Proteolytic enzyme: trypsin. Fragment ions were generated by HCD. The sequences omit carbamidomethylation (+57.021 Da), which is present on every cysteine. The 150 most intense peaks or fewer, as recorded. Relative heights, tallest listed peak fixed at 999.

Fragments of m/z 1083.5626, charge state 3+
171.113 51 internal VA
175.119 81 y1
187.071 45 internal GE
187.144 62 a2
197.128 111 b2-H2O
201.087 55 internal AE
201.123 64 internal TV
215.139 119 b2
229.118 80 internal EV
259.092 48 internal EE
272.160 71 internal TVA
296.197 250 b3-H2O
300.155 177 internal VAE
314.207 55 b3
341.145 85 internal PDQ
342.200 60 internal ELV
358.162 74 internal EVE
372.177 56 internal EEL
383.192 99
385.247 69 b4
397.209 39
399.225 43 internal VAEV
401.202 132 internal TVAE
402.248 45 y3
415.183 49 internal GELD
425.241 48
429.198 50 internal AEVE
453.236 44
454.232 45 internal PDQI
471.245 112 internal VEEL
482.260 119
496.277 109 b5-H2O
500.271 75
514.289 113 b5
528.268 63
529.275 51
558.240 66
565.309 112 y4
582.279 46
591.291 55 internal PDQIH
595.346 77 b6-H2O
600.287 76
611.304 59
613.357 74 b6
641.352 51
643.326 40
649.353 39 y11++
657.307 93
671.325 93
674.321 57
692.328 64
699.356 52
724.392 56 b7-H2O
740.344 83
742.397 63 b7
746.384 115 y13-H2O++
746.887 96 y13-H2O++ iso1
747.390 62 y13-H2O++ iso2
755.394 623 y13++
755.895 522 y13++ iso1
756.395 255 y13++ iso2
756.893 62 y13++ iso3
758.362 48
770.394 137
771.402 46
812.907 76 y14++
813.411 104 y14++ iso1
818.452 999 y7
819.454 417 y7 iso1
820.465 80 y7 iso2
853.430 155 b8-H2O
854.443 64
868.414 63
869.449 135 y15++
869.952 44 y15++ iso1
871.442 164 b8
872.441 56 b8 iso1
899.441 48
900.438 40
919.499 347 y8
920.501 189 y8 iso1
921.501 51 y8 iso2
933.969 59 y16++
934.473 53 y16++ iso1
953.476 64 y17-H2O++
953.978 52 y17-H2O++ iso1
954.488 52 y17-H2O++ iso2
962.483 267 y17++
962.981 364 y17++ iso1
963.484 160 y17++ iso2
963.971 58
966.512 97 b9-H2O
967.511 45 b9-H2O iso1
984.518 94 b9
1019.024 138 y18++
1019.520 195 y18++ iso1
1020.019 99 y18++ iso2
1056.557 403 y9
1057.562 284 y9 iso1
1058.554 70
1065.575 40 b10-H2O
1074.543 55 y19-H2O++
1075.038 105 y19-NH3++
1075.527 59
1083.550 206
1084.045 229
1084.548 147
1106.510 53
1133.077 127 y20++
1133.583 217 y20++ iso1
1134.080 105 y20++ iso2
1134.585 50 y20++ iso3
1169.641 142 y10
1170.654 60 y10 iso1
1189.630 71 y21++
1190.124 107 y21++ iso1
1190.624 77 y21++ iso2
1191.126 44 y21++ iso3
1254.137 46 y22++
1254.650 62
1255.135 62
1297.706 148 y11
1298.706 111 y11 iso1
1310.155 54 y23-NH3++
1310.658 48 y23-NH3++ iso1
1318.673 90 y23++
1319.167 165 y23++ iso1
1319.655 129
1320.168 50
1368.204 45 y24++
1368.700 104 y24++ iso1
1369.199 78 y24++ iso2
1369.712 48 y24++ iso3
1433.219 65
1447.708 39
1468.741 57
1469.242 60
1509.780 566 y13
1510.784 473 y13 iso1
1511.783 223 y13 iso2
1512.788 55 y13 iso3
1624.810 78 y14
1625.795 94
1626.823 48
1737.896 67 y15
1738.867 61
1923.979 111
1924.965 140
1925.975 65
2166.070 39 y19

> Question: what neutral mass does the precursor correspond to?
3247.666 Da, the result of (m/z minus 1.00728) times 3.

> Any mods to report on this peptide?
No, there is none to report.

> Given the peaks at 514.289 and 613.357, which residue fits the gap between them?
That is a gap of 99.068, so it matches valine (V) (residue mass 99.068).

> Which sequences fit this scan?
ITVAEVEELVEIGELDPDQIHTPGVYVQR (99%)

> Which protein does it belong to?
Succinyl-CoA--3-ketoacid-CoA transferase (AZI86_13595, A0A150WJ81, Bdellovibrio bacteriovorus), residues 187 to 215; the same sequence is also encoded elsewhere (other genes: 1).

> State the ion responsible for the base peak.
m/z 818.452: y7, the last 7 residues (PGVYVQR), charge 1+.

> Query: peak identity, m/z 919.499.
What appears at m/z 919.499 is y8, namely the last 8 residues (TPGVYVQR), charge 1+.

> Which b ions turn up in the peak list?
b2, b3, b4, b5, b6, b7, b8 and b9.